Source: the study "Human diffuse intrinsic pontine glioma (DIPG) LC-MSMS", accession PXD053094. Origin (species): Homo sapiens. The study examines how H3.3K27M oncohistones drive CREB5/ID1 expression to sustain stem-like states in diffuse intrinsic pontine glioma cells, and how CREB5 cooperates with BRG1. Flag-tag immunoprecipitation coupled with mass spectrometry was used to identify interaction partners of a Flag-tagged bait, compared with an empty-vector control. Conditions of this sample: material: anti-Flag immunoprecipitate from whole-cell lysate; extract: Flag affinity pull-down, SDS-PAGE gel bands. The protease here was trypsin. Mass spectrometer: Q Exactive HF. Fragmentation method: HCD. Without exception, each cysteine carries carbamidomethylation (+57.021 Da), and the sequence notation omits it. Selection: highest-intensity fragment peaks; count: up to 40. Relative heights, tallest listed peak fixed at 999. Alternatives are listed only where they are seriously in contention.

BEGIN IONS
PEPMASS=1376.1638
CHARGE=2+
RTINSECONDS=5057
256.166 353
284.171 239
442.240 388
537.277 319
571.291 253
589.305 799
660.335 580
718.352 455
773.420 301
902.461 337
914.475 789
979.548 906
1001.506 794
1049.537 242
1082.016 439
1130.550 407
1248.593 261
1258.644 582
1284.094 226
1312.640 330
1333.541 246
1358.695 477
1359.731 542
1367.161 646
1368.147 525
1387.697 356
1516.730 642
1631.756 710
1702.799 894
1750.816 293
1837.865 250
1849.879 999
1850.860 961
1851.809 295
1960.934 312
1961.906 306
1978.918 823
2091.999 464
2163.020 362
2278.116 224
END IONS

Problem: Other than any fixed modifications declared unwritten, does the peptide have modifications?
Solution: Nope.

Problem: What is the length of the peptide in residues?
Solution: Its length is 25 residues.

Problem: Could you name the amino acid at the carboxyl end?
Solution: K = lysine.

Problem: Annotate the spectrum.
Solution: y2 +HK 284.17 | y4 +TG 442.24 | y6 +EF 718.35 | y8 +PV 914.48 | y9 +S 1001.51 | y10 +E 1130.55 | y11 +K 1258.64 | y12 +E 1387.70 | y13 +E 1516.73 | y14 +D 1631.76 | y15 +A 1702.80 | y16 +F 1849.88 | y17 +E 1978.92 | y18 +L 2092.00 | y22++ 1248.59 | y23++ +A 1284.09 | b3 +LAA 256.17 | b6 +FAD 589.31 | b7 +A 660.34 | b8 +L 773.42 | b9 +E 902.46 | b10 +F 1049.54 | b16 1750.82 | b17 +S 1837.87 | b20 +PVE 2163.02 | b20++ 1082.02 | y17-NH3 1961.91 | b6-H2O 571.29 | prec-H2O++ 1367.16

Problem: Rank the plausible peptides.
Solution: LAAFADALEFADEEKESPVEFTGHK
Confidence: very high

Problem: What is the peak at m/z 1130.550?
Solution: Ion y10 is the peak at m/z 1130.550: the last 10 residues (ESPVEFTGHK), charge 1+.

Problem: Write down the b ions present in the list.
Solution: b3, b6, b7, b8, b9, b10, b16, b17 and b20.